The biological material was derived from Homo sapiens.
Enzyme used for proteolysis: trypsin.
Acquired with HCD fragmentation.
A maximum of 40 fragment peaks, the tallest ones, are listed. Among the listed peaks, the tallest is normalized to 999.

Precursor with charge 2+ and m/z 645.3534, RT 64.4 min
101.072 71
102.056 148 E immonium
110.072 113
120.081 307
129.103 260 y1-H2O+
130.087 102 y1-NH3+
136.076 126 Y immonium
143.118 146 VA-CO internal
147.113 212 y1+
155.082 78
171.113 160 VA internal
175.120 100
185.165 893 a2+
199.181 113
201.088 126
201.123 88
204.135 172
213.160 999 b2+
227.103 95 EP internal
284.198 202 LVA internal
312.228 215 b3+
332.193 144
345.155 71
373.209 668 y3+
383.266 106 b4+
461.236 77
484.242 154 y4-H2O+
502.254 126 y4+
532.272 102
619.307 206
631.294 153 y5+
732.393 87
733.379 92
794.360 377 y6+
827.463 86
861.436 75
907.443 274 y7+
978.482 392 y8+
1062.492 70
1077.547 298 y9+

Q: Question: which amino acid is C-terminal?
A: Lysine (K)

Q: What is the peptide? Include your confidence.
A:
- VLVALYEEPEK, 99%